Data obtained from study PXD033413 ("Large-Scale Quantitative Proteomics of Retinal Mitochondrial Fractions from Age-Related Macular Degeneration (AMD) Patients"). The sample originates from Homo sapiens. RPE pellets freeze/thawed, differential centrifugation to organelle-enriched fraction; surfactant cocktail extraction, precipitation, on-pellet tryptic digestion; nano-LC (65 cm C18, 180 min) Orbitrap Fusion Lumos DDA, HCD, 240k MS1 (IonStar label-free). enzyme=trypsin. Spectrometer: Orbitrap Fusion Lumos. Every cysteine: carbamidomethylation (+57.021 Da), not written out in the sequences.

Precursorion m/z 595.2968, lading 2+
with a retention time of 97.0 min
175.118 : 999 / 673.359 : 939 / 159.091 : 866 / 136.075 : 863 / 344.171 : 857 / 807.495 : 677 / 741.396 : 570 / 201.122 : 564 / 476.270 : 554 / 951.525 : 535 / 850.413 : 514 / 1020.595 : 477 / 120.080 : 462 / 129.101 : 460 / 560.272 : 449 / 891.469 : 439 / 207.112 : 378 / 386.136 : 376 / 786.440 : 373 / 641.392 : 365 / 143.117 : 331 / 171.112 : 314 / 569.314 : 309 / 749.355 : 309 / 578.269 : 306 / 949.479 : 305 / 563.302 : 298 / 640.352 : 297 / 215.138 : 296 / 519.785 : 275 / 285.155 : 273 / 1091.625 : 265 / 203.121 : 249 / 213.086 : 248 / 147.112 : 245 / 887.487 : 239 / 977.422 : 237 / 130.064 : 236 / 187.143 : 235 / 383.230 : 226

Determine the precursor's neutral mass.
Take the m/z, subtract 1.00728, multiply what remains by 2, and you get 1188.579 Da.

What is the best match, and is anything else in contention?
(+42.01)-METILEQQR
Estimated confidence: 0.99

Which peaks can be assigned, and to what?
- y1, 175.118
- b3-H2O, 386.136
- y4, 560.272
- y5, 673.359
- y6, 786.440
- y7, 887.487

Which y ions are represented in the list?
y1, y4, y5, y6 and y7.

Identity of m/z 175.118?
The peak at m/z 175.118 is y1: the last residue (R), charge 1+.